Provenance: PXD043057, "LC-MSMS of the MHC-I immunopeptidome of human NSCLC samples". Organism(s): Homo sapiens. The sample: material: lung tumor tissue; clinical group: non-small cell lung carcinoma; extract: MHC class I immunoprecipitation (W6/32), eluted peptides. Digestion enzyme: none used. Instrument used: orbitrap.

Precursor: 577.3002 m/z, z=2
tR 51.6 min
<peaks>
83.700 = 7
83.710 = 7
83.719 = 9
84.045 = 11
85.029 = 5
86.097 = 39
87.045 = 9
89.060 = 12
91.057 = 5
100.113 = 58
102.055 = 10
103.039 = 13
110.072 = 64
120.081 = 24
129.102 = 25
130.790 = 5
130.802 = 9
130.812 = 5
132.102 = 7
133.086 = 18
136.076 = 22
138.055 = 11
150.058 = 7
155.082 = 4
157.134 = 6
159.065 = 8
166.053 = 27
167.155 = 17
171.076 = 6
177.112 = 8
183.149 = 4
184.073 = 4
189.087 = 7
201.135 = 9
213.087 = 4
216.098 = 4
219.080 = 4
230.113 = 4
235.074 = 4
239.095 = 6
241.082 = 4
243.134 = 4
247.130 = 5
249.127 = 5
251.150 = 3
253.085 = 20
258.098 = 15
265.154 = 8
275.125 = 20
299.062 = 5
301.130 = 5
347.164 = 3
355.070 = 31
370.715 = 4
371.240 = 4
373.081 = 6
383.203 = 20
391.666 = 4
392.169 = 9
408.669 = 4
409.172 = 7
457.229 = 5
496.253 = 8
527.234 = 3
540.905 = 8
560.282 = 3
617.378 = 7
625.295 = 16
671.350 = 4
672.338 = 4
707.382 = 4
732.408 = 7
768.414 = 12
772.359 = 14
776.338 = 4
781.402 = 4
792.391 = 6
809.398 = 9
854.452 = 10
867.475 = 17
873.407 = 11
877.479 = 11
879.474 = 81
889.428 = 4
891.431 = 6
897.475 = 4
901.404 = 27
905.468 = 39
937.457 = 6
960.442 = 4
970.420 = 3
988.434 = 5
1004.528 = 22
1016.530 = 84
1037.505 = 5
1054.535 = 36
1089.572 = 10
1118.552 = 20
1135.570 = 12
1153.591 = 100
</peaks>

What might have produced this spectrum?
HHFDRVIVM [99%]

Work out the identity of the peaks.
150.058: y1, 249.127: y2, 617.378: y5, 732.408: y6, 879.474: y7, 1016.530: y8, 275.125: b2, 347.164: b5^2, 792.391: b6, 905.468: b7, 1004.528: b8, 247.130: a2, 877.479: a7, 1153.591: precursor, 86.097: L/I immonium, 110.072: H immonium, 120.081: F immonium

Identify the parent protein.
MOB kinase activator 3B (MOB3B, Q86TA1), residues 168 to 176.

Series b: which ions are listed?
b2, b5, b6, b7 and b8.

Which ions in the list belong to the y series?
y1, y2, y5, y6, y7 and y8.

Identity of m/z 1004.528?
m/z 1004.528 is assigned as b8, that is, the first 8 residues (HHFDRVIV), charge 1+.